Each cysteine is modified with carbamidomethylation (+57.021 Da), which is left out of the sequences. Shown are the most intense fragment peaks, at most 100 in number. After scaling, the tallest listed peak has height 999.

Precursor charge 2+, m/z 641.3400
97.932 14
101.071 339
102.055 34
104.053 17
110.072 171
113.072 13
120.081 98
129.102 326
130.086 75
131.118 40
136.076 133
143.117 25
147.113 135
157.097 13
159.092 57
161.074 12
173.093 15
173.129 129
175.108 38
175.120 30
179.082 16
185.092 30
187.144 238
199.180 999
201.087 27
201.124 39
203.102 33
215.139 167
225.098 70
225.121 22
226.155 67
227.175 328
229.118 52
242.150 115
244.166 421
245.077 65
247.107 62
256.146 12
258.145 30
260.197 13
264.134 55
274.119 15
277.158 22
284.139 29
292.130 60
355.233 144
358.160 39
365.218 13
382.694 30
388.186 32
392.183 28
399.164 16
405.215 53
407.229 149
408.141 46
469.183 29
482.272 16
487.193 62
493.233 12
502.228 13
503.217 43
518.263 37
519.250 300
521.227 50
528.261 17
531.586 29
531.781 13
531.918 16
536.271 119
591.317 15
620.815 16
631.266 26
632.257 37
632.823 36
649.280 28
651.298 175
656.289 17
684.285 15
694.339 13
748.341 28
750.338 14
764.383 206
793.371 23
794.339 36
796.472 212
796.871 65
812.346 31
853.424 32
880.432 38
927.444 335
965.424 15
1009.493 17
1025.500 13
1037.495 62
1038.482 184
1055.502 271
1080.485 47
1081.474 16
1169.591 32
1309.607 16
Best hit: IIQYLDEYPK (confidence 99%)
Calculated monoisotopic mass: 1280.6653 Da
Matched intensity: 65%
Bond coverage: 8 of 9
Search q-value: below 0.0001
Protein match: 60S acidic ribosomal protein P0 (NEMVEDRAFT_v1g237425, A7SQ36)
Position in protein: 17-26
Taxon: Nematostella vectensis
Neutral mass: 1280.665 Da
Residues the ladder does not order: none
Assigned peaks: 147.113 -> y1+; 244.166 -> y2+; 407.229 -> y3+; 536.271 -> y4+; 651.298 -> y5+; 764.383 -> y6+; 382.694 -> y6++; 927.444 -> y7+; 1055.502 -> y8+; 528.261 -> y8++; 227.175 -> b2+; 355.233 -> b3+; 129.102 -> y1-H2O+; 130.086 -> y1-NH3+; 226.155 -> y2-H2O+; 518.263 -> y4-H2O+; 1037.495 -> y8-H2O+; 1038.482 -> y8-NH3+; 199.180 -> a2+; 632.823 -> precursor-NH3++; 201.124 -> internal-LD-CO; 229.118 -> internal-LD; 242.150 -> internal-IQ; 245.077 -> internal-DE; 264.134 -> internal-QY-CO; 292.130 -> internal-QY; 358.160 -> internal-LDE; 392.183 -> internal-YLD; 405.215 -> internal-IQY; 408.141 -> internal-DEY; 521.227 -> internal-YLDE; 101.071 -> immonium Q; 102.055 -> immonium E; 136.076 -> immonium Y

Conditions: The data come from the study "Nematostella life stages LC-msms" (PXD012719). In terms of species, the sample is from Nematostella vectensis. Enzyme used for proteolysis: trypsin. Fragmentation by HCD; spectra measured on Q Exactive.